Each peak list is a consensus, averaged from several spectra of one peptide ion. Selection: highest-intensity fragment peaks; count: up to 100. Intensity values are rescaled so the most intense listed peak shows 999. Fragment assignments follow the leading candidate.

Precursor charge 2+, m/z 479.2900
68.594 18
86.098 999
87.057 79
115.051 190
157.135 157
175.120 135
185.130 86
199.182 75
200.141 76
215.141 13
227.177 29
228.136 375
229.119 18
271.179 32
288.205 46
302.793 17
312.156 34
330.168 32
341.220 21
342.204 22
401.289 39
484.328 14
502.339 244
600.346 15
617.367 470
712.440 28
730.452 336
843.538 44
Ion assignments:
ion	m/z
y1	175.120
y2	288.205
y3	401.289
y4	502.339
y5	617.367
y6	730.452
y7	843.538
b1	115.051
b2	228.136
b3	341.220
y2-17	271.179
y4-18	484.328
y5-17	600.346
y6-18	712.440
a1	87.057
a2	200.141
internal LL-28	199.182
internal TL	215.141
internal LL	227.177
internal LD	229.119
internal LDT-18	312.156
internal LDT	330.168
internal LLD	342.204
immonium L/I	86.098
Best hit: (carb)-ALLDTLLR (0.99)
PTMs: carbamylation on the N-terminus; Chemical formula: C42H76N12O13; Cleavages seen: 7 of 7; Source protein: ATP synthase gamma chain (atpG, P0ABA6); Taxon: Escherichia coli

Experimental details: Species sampled: Escherichia coli. Fragment ions were generated by HCD.